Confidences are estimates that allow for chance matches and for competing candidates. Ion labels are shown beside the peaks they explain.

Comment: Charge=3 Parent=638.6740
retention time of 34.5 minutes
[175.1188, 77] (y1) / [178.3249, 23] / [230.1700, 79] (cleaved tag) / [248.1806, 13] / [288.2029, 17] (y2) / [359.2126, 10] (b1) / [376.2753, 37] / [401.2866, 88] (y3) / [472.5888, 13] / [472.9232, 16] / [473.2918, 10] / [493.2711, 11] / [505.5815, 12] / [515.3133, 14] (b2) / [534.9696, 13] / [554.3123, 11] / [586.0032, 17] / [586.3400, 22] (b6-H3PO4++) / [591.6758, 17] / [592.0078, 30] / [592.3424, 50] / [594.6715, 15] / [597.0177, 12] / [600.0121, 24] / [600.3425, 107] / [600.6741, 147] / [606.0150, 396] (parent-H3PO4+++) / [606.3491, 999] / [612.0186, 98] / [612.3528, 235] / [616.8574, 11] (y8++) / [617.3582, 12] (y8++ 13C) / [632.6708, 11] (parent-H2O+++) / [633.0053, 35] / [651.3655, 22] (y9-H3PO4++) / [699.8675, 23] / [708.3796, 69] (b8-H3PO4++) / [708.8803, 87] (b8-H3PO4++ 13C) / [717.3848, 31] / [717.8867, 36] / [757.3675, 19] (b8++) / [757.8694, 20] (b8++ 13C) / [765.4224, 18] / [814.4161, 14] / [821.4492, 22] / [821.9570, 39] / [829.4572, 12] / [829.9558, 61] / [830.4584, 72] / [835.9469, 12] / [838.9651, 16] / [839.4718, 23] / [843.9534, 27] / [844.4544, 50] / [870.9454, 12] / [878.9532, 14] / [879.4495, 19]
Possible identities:
- [TMT6plex]-ERS[Phospho]K[TMT6plex]TEEDILR (prob. 80%)
- [TMT6plex]-ERSK[TMT6plex]T[Phospho]EEDILR (prob. 20%)

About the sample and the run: Source species: Mus musculus. Sample details: strain: C57BL/6J; material: quadriceps muscle; extract: TiO2 phosphopeptide enrichment (acetyl-lysine flow-through); sex: female; mixed groups: young, aged, aged + Corylin, pooled reference. Peptides were generated by digestion with trypsin. The instrument used was Orbitrap Fusion Lumos.